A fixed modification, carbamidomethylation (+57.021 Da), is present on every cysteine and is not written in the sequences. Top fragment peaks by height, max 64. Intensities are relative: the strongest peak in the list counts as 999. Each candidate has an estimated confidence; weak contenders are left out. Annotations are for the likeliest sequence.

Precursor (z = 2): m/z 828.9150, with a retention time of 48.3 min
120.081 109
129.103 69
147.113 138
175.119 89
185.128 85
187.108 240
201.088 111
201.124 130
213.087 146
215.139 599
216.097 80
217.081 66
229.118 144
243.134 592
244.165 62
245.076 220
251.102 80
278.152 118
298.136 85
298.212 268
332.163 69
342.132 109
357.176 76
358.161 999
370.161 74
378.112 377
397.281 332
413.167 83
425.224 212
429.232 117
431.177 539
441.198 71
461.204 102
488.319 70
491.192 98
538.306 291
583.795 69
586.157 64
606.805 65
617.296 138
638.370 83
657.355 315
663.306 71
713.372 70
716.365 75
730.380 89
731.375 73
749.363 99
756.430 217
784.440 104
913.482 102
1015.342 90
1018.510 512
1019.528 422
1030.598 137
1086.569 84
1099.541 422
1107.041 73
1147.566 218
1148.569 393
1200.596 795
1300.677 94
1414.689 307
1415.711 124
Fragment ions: y1 +K 147.113, y2 +M 278.152, y3 +F 425.224, y4 +L 538.306, y6 +FV 784.440, y7 +E 913.482, y9 +GE 1099.541, y10 +T 1200.596, y12 +DV 1414.689, b2 +LE 243.134, b3 +D 358.161, y1-H2O 129.103, a2 215.139, imm F 120.081
Interpretation: LEDVTGEEFVLFMK (0.99)
Mods: none | Elemental formula: C76H117N15O24S | Calculated mass: 1655.8117 Da | Error: +2.3 ppm | Matched intensity: 39% | Neutral mass: 1655.815 Da

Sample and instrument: Derived from Homo sapiens. Sample conditions: run type: fraction series; strain: Hep3B; material: cells; health: hepatocellular carcinoma; method: Q Exactive, data-dependent LC-MS/MS; fraction: fraction 6. Frag. method: HCD.